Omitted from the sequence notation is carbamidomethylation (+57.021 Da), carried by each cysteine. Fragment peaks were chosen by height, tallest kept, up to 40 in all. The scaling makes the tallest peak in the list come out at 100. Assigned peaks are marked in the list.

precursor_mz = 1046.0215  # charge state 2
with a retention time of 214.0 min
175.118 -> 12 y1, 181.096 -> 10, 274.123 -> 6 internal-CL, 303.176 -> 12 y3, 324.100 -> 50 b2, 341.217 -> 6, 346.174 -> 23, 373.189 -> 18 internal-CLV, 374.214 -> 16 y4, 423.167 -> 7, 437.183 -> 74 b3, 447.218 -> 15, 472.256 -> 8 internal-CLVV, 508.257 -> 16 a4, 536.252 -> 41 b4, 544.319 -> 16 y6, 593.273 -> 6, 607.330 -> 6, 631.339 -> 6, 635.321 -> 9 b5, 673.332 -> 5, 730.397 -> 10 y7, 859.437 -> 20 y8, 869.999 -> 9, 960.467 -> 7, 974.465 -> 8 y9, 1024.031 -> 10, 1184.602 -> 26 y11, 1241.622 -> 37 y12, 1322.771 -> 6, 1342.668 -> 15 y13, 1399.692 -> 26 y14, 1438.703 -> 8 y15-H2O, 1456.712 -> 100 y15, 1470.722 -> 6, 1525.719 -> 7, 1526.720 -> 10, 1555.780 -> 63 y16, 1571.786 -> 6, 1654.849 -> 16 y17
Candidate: YCLVVGGTGPLDEWGIAGAR - 99%
Elemental formula: C93H143N25O28S; Matched intensity: 81%; Bond coverage: 15 of 19; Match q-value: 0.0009

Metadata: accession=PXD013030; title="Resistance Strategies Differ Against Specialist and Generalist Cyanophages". Sample conditions: organism: Synechococcus; treatment: cyanophage infection. The proteins were cleaved with trypsin. Tandem mass spectra were obtained on Q Exactive by means of HCD fragmentation.